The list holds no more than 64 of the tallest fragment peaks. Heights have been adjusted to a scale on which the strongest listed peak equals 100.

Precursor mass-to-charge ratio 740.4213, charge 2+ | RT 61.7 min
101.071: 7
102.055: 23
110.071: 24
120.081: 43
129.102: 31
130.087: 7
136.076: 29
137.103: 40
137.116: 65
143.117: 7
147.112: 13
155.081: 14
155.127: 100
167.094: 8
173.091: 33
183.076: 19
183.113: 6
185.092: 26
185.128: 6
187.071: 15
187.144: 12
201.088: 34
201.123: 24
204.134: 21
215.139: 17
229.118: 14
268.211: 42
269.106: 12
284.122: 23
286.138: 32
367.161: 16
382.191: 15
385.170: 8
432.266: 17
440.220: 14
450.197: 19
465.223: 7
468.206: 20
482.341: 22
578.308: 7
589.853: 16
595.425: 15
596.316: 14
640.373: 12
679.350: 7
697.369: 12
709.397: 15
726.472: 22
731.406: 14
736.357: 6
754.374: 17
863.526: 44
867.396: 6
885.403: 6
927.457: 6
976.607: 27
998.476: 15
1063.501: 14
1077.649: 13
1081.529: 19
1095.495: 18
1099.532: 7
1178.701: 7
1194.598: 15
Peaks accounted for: a1 102.06, immonium H 110.07, y1-18 137.12, y1 155.13, a2 173.09, b2-18 183.08, internal TL-28 187.14, b2 201.09, internal TL 215.14, y2 268.21, internal HM 269.11, b3-18 284.12, internal LHM 382.19, b4-18 385.17, y7^2 432.27, y4 482.34, y10^2 589.85, y5 595.43, y11^2 640.37, y6 726.47, parent-18^2 731.41, b7-18 736.36, b7 754.37, y7 863.53, b8-18 867.40, b8 885.40, y8 976.61, y9 1077.65, b10-18 1081.53, b10 1099.53, y10 1178.70, b11-18 1194.60
Shortlist:
1) EATTTLHMLTLLK[Label:13C(6)15N(2)]	0.99
Mods: a heavy SILAC label on K13 | Formula: C59[13C]6H114N14[15N]2O20S | Mass error: +1.5 ppm | Intensity explained: 57% | Protein: RRP12-like protein (RRP12, Q5JTH9) | Position in protein: 300-312

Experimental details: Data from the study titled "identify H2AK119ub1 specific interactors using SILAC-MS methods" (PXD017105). Sample organism: Homo sapiens. Conditions of this sample: strain: HEK293T; material: nuclear extract pull-down; extract: mononucleosome pull-down, in-gel digest; bait: H2AK119ub1 mononucleosome and unmodified H2A mononucleosome mixed. Cleaved with trypsin. MS2 spectra: HCD, acquired on Q Exactive.